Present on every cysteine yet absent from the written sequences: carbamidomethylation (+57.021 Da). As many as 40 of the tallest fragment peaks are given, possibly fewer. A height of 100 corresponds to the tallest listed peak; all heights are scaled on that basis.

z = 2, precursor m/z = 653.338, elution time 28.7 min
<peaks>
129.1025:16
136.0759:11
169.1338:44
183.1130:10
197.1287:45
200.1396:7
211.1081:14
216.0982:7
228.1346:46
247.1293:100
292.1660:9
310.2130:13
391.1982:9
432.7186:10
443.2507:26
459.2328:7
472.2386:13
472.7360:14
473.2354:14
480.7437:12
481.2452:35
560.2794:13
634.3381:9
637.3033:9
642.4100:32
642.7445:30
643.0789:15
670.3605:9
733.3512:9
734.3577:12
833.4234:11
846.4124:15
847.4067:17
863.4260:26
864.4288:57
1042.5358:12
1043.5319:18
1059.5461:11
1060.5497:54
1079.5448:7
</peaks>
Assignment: LNYKNTEPVLD
Match confidence: firm
Alternative assignments: none
Theoretical neutral mass: 1304.6612 Da
Intensity explained: 48%
Backbone bonds with an ion: 5 of 10
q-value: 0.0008
Measured neutral mass: 1304.661 Da
Specificity: one end was not made by the enzyme
What each peak is:
y2 247.1293
y4 443.2507
b2 228.1346
b3 391.1982
b7 863.4260
b8++ 480.7437
b9 1059.5461
b2-NH3 211.1081
a2 200.1396
internal-PV-CO 169.1338
internal-PV 197.1287
internal-NT 216.0982
internal-YK 292.1660
internal-PVL 310.2130
internal-KNTE 473.2354
immonium Y 136.0759

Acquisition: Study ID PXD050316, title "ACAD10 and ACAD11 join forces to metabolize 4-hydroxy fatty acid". Sample from Homo sapiens. The sample: material: cell lysate affinity pull-down; extract: anti-HA pull-down. Digest: Glu-C. Instrument used: Orbitrap Fusion Lumos. Fragmentation used: HCD.